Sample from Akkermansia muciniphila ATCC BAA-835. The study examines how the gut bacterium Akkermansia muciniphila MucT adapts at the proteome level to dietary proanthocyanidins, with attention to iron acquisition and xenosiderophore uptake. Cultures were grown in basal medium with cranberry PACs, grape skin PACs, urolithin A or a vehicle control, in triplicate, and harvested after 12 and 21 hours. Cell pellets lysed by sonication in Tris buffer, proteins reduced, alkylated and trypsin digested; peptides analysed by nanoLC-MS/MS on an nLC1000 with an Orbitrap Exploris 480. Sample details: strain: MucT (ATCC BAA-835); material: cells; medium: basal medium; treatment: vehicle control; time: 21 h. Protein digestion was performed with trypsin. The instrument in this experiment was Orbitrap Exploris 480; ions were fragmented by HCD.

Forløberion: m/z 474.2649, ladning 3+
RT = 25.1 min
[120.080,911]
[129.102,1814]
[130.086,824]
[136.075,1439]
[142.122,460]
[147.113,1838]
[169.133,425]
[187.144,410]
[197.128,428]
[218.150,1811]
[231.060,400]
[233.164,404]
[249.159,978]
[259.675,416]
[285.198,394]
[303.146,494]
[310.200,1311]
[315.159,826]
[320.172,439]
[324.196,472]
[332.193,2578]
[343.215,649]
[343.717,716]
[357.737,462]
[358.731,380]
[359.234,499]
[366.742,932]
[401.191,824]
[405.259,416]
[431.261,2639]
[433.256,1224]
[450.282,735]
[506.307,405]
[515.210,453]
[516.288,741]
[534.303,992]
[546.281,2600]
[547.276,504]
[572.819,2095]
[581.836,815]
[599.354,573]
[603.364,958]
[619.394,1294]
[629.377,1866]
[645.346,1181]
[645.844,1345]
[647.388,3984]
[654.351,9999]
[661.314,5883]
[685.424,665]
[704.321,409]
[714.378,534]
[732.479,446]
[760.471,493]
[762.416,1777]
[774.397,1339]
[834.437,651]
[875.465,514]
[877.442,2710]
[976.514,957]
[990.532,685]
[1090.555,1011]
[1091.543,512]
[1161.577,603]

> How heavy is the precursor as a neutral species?
By the relation M = (m/z − 1.00728) × 3, M is 1419.773 Da.

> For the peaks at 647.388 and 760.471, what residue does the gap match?
They sit 113.083 apart, and that matches leucine or isoleucine (L/I) (residue mass 113.084).

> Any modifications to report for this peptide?
Nope.

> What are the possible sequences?
IYRLTLDDVNAK, probability 99%

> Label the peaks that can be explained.
y11^2+ = 654.351; y6 = 661.314; b5 = 647.388; y4 = 431.261; y3 = 332.193; y10^2+ = 572.819; b5-H2O = 629.377; y1 = 147.113; y1-H2O = 129.102; y2 = 218.150; imm Y = 136.075; y11-NH3^2+ = 645.844; y7 = 774.397; a5 = 619.394; b3 = 433.256; y11-H2O^2+ = 645.346; int(YRLT) = 534.303; a2 = 249.159; y1-NH3 = 130.086; b8 = 990.532; b6 = 760.471; b5^2+ = 324.196; a6 = 732.479; int(YR) = 320.172; a3 = 405.259; int(DD) = 231.060

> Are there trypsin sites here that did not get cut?
Total missed: 1 (after R3).

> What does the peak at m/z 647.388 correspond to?
It is b5 at m/z 647.388: the first 5 residues (IYRLT), charge 1+.

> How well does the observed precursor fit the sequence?
Since the calculated m/z is 474.2647, the error works out to +0.5 ppm.